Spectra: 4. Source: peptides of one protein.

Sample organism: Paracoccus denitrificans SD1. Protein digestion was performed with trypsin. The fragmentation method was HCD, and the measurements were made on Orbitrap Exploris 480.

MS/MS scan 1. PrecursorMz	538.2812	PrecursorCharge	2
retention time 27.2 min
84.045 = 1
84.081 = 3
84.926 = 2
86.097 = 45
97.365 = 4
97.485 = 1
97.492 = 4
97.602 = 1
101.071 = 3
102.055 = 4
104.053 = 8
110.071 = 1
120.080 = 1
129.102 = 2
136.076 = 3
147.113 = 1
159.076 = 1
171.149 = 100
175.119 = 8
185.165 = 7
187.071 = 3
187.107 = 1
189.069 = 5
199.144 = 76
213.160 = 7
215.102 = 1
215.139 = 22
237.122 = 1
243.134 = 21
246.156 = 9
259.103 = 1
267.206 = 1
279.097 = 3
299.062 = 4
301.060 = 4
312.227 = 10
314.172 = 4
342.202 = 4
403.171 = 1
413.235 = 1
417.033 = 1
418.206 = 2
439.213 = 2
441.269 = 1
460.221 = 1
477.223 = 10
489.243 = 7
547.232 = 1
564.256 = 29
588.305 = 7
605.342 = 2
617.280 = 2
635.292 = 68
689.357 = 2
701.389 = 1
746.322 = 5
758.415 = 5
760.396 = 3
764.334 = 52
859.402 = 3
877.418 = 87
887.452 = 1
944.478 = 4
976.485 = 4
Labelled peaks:
  84.045 imm. E-H2O
  86.097 imm. L/I
  102.055 imm. E
  104.053 imm. M
  159.076 internal AS
  171.149 a(2)
  175.119 y(1)
  185.165 internal VL-CO
  199.144 b(2)
  213.160 internal VL
  215.139 internal LE-CO
  243.134 internal LE
  259.103 internal SGN
  312.227 b(3)
  314.172 internal LEA
  342.202 internal VLE
  403.171 y(3)-NH3
  439.213 y(8)++
  441.269 b(4)
  477.223 y(4)
  547.232 y(5)-NH3
  564.256 y(5)
  617.280 y(6)-H2O
  635.292 y(6)
  746.322 y(7)-H2O
  764.334 y(7)
  859.402 y(8)-H2O
  877.418 y(8)
  976.485 y(9)
Proposed sequence: VVLEASGNMR
Conf.: 99%
Probably mixed in: MGEGLVAGDAR [z=2] - b(2) 189.069, y(2) 246.156, y(4) 418.206, y(5) 489.243, y(6) 588.305, y(7) 701.389, y(8) 758.415, y(9) 887.452, y(10) 944.478

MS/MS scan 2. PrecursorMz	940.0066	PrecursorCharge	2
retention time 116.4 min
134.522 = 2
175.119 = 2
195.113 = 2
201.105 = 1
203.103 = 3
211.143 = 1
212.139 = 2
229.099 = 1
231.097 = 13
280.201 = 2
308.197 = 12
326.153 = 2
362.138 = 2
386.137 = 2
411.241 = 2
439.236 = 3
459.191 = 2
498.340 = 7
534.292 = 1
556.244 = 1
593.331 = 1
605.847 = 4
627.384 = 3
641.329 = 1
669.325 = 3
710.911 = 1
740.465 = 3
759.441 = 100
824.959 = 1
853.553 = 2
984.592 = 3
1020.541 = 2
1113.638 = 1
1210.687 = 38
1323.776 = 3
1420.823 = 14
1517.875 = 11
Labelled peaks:
  175.119 y(1)
  195.113 internal PP
  201.105 internal MP-CO
  203.103 a(2)
  211.143 internal PL
  229.099 internal MP
  231.097 b(2)
  308.197 internal PPL
  326.153 internal MPP
  362.138 b(3)
  439.236 internal MPPL
  459.191 b(4)
  498.340 y(4)
  534.292 internal PPLPE
  556.244 b(5)
  605.847 y(10)++
  627.384 y(5)
  641.329 a(6)
  669.325 b(6)
  710.911 y(12)++
  740.465 y(6)
  759.441 y(13)++
  824.959 y(14)++
  853.553 y(7)
  984.592 y(8)
  1113.638 y(9)
  1210.687 y(10)
  1323.776 y(11)
  1420.823 y(12)
  1517.875 y(13)
Proposed sequence: TEMPPLPEMILEPLLR
Conf.: 99%

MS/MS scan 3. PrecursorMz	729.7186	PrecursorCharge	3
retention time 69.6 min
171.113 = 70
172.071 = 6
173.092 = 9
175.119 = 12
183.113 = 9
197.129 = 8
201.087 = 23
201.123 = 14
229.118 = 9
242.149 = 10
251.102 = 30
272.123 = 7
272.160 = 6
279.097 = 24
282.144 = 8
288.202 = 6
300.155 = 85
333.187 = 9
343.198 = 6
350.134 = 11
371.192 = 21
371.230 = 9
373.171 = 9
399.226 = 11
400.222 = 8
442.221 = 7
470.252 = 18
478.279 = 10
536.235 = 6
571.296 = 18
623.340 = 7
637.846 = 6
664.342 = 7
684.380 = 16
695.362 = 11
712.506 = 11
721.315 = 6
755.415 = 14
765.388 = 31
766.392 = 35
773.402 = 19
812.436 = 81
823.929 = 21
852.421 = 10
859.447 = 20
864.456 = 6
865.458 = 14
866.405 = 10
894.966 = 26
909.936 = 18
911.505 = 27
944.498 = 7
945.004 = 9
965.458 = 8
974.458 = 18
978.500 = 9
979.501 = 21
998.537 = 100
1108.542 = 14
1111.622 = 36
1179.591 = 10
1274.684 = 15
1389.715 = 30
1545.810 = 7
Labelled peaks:
  171.113 b(2)
  173.092 internal AT
  175.119 y(1)
  183.113 internal IS-H2O
  201.087 internal AE
  201.123 internal IS
  229.118 internal EV
  242.149 internal VAA
  272.123 internal GVD
  272.160 a(3)
  282.144 b(3)-H2O
  300.155 b(3)
  333.187 y(3)
  343.198 internal VAAT
  371.192 internal AEVA
  371.230 a(4)
  373.171 internal TGVD
  399.226 b(4)
  571.296 y(5)
  637.846 y(12)++
  684.380 y(6)
  695.362 y(13)++
  755.415 y(7)
  773.402 y(15)++
  812.436 y(8)
  823.929 y(16)++
  859.447 y(17)++
  894.966 y(18)++
  911.505 y(9)
  944.498 y(19)++
  945.004 y(19)++ 13C
  998.537 y(10)
  1111.622 y(11)
  1274.684 y(12)
  1389.715 y(13)
  1545.810 y(15)
Proposed sequence: VAEVAATGVDYISVGALTHSAR
Conf.: 99%
Probably mixed in: DYAENVTADFGVR [z=2] - b(2) 279.097, b(3) 350.134, y(4) 478.279, y(6) 664.342, y(7) 765.388, y(8) 864.456, y(9) 978.500

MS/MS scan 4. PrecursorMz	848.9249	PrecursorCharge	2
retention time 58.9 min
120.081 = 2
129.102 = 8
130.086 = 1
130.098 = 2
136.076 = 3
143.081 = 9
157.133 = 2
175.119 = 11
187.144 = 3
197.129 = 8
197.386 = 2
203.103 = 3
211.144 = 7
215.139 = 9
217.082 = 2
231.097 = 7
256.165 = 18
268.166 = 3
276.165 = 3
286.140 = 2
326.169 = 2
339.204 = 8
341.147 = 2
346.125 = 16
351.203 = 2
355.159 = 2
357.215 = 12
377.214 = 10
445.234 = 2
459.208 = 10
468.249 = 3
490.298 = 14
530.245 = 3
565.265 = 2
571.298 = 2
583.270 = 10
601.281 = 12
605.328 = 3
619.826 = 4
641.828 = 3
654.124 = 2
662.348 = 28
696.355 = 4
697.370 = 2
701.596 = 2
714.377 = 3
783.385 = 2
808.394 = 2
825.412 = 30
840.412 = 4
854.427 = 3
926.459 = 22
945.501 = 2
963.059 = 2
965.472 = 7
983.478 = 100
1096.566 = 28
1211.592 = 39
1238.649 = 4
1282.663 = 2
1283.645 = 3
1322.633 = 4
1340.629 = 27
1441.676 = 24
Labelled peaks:
  136.076 imm. Y
  143.081 b(2)
  175.119 y(1)
  187.144 internal LT-CO
  197.129 internal LT-H2O
  203.103 internal TT
  215.139 internal LT
  231.097 internal TE
  256.165 b(3)
  276.165 y(2)
  286.140 internal DLG
  339.204 b(4)-H2O
  346.125 internal TED
  357.215 b(4)
  377.214 y(3)
  459.208 internal LTED
  468.249 b(5)-H2O
  490.298 y(4)
  583.270 b(6)-H2O
  601.281 b(6)
  605.328 y(5)
  662.348 y(6)
  696.355 b(7)-H2O
  808.394 y(7)-NH3
  825.412 y(7)
  840.412 precursor-NH3++
  854.427 b(9)-H2O
  926.459 y(8)
  965.472 y(9)-H2O
  983.478 y(9)
  1096.566 y(10)
  1211.592 y(11)
  1322.633 y(12)-H2O
  1340.629 y(12)
  1441.676 y(13)
Proposed sequence: AALTEDLGTYGDITTR
Conf.: 99%

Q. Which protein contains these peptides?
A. Probable nicotinate-nucleotide pyrophosphorylase [carboxylating] (Pden_4430, A1BAF0).

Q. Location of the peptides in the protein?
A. TEMPPLPEMILEPLLR (2-17), AALTEDLGTYGDITTR (18-33), VVLEASGNMR (241-250), VAEVAATGVDYISVGALTHSAR (254-275).

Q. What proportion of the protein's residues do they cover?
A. They account for 64 of the protein's 283 residues (23%).